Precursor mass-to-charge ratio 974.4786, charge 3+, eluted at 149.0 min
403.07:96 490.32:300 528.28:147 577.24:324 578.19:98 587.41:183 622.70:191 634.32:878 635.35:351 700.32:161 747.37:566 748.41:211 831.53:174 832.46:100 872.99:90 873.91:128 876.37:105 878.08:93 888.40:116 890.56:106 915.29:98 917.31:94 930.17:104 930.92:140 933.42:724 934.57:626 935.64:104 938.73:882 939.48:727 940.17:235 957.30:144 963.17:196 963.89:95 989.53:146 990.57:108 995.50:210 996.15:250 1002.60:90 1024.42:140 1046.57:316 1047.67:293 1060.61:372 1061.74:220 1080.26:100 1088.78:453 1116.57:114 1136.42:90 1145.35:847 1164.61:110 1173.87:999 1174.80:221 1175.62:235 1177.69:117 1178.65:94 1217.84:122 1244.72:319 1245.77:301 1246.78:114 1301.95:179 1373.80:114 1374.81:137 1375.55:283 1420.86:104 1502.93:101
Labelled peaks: y3+ +VER = 403.07; y4+ +S = 490.32; y5+ +S = 577.24; y6+ +G = 634.32; y7+ +L = 747.37; y8+ +E = 876.37; y9+ +G = 933.42; y10+ +L = 1046.57; y11+ +M = 1177.69; y13+ +DQ = 1420.86; b3+ +(+229.16)-NLA = 528.28; b5+ +GD = 700.32; b6+ +M = 831.53; b7+ +G = 888.40; b8+ +T = 989.53; b9+ +A = 1060.61; b11+ +LA = 1244.72; b12+ +E = 1373.80; b15++ +QDQ = 872.99; b16++ +M = 938.73; y5+ M+1 = 578.19; y6+ M+1 = 635.35; y7+ M+1 = 748.41; b6+ M+1 = 832.46; b8+ M+1 = 990.57; b9+ M+1 = 1061.74; y11+ M+1 = 1178.65; b11+ M+1 = 1245.77
Best match: (+229.16)-NLAGDMGTALAEQDQMLGELGSSVER - high, 99%
Elemental formula: C117[13C]4H202N33[15N]O45S2 | Precursor error: +1.0 ppm | Matched intensity: 47% | Cleavages seen: 18 of 25 | Source protein: Syntaxin 10 L homeolog (PAPYR_1045, A0ABQ8UV35) | Residues whose order the peaks leave open: N1-A3, G4-D5, L10-A11, D14-Q15, V24-R26

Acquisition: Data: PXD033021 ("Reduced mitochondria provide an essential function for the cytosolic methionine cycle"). The sample was obtained from Paratrimastix pyriformis. Sample conditions: material: cells; tmt channels: differential centrifugation subcellular fractions (LOPIT). Enzymatic digestion was performed using trypsin. Peptides were fragmented with CID and the spectra were recorded on Orbitrap Fusion. Fragment tolerance: 0.5 m/z.